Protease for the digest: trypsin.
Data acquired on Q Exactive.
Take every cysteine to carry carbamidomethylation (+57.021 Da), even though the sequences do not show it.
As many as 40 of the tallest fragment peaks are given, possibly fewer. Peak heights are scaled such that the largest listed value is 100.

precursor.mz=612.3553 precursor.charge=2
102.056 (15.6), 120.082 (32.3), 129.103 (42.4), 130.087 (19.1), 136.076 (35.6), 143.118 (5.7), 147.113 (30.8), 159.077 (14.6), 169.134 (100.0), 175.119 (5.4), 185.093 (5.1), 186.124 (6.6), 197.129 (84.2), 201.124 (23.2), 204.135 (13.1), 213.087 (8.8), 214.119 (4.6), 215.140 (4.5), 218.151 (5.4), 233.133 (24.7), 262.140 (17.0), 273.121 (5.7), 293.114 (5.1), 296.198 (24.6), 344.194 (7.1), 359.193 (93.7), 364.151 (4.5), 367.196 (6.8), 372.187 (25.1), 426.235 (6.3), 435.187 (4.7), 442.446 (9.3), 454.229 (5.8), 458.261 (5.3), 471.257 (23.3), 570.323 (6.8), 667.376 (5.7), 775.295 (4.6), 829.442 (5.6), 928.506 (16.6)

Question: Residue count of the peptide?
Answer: 12 amino acid residues.

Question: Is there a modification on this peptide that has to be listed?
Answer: No.

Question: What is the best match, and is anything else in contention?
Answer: VPVVSANVVPDK
How sure: 0.99
Competing matches: none

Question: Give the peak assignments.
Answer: y1-H2O = 129.10 | y1-NH3 = 130.09 | y1 = 147.11 | internal SA = 159.08 | a2 = 169.13 | internal PD-CO = 185.09 | internal NV-CO = 186.12 | b2 = 197.13 | internal PD = 213.09 | internal NV = 214.12 | y2 = 262.14 | internal SAN = 273.12 | b3 = 296.20 | y3 = 359.19 | internal VSAN = 372.19 | y4 = 458.26 | b7 = 667.38 | y8 = 829.44 | y9 = 928.51

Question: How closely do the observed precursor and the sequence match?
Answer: Taking 612.3533 as the calculated m/z, the error equals +3.2 ppm.

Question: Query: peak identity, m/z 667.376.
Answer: mz=667.376; ion=b7; description=the first 7 residues (VPVVSAN), charge 1+

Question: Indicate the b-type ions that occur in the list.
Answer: b2, b3 and b7.

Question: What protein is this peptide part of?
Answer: NAD nucleotidase (nadN, A0AAE6ISJ6, Treponema phagedenis), residues 146 to 157.